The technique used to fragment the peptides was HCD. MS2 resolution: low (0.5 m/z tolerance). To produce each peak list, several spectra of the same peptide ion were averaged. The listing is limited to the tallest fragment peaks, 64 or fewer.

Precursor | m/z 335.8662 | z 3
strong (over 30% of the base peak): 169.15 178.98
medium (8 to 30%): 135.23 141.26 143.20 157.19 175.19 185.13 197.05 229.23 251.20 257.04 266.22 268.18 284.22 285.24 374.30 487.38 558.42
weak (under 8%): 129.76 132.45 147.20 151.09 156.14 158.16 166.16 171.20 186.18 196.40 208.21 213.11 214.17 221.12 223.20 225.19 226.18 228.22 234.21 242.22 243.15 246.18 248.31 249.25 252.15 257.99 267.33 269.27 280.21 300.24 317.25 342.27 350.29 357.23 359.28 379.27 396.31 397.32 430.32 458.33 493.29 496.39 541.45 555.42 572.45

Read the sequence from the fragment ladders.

The precursor at m/z 335.8662, charge 3+, has a neutral mass of 1004.577 Da.

y fragments, read from the C-terminus, starting with one water and one proton (19.018):
y1 147.20: +128.18 = K/Q
y2 284.22: +137.02 = H
y3 397.32: +113.10 = L/I
y4 496.39: +99.07 = V
The gap from the last y ion to the whole peptide (MH+) is 509.19, which corresponds to a gap that this step does not resolve

b series | from N-terminus | start H+ (1.007):
b2 169.15: +168.14 = a gap that could be A + P
b3 268.18: +99.03 = V
b4 396.31: +128.13 = K/Q

b 396.31 plus y 496.39 differs from the neutral mass plus two protons by 113.89 = N

Putting the steps together: [168.14 Da]V(K/Q)NVLH(K/Q). This is not a full sequence. Any L could be I.

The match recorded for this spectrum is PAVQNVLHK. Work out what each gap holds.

Gap 168.14 -> PA (168.090)
Total: 1004.577 Da calculated, 1004.577 Da from the precursor.

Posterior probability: 99%
Identified fragments: 141.26 = a2, 147.20 = y1, 169.15 = b2, 266.22 = y2-18, 268.18 = b3, 284.22 = y2, 396.31 = b4, 397.32 = y3, 496.39 = y4